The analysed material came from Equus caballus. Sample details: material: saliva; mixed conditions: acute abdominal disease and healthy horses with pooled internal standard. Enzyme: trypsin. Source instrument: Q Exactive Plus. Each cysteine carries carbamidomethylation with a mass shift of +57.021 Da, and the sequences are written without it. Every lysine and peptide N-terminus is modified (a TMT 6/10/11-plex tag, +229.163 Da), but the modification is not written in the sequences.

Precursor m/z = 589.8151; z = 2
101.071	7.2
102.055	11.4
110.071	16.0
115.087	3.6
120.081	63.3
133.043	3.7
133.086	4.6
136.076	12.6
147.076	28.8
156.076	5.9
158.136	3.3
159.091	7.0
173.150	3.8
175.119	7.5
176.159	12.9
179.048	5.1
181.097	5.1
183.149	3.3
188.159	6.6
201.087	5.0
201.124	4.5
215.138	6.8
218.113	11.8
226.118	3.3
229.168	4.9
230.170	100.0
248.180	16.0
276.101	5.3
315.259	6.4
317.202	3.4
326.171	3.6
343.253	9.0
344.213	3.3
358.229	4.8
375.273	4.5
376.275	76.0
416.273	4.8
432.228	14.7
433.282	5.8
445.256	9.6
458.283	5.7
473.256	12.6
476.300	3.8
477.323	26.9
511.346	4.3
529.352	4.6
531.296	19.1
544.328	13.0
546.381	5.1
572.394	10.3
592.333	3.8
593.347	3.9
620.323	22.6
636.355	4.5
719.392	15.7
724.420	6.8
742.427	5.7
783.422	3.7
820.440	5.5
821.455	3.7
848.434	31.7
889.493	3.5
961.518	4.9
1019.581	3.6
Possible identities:
  NEFVEIAQ (prob. 0.99)
Chemical formula: C50[13C]4H84N11[15N]O17 | Precursor mass error: -2.2 ppm | Bonds covered: 7 of 7 | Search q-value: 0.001 | Neutral mass: 1177.616 Da
Peak identities:
ion	m/z
immonium Q	101.071
immonium E	102.055
immonium F	120.081
y1	147.076
y2-NH3	201.087
y2	218.113
intact tag	230.170
b1	344.213
a2	445.256
b2	473.256
a3	592.333
b3	620.323
b4	719.392
a5	820.440
b5	848.434
b6	961.518